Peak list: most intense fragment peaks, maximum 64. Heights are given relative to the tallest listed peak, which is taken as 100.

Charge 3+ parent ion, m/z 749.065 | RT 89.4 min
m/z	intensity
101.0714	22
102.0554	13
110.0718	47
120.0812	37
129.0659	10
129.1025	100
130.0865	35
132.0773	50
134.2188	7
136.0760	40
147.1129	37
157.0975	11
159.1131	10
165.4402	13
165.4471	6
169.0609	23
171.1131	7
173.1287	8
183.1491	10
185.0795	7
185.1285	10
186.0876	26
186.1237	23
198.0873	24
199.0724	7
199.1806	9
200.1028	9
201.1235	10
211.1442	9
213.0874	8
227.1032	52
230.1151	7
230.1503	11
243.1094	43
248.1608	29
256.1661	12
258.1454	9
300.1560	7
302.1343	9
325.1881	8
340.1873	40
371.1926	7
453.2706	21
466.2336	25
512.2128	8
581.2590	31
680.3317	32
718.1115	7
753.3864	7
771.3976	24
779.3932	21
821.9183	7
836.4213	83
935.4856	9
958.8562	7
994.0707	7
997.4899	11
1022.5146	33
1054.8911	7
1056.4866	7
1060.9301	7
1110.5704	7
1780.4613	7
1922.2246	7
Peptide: (+57.02)-GQTEGKIPELLSVGVVDSMTK (confidence 0.50) or GQTEGK(+57.02)IPELLSVGVVDSMTK (confidence 0.10) or GQTE(+57.02)GKIPELLSVGVVDSMTK (confidence 0.05) or none of these (confidence 0.35)
Too few site-determining ions to place the modification firmly.
Observed mass: 2244.173 Da
Ions assigned (top candidate):
101.0714 Q immonium
102.0554 E immonium
129.1025 y1-H2O
130.0865 y1-NH3
147.1129 y1
230.1503 y2-H2O
243.1094 b2
248.1608 y2
256.1661 int. VGV
302.1343 int. VDS
340.1873 int. IPE
371.1926 int. GVVD
453.2706 int. IPEL
466.2336 y4
512.2128 b5-H2O
581.2590 y5
680.3317 y6
753.3864 b7-H2O
771.3976 b7
779.3932 y7
836.4213 y8
935.4856 y9
997.4899 b9
1022.5146 y10
1110.5704 b10

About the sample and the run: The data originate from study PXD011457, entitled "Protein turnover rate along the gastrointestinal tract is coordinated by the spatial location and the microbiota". Sample species: Mus musculus. Recorded for this sample: fraction: SAX fraction pH 3. Digestion enzyme: trypsin. Fragmentation used: HCD.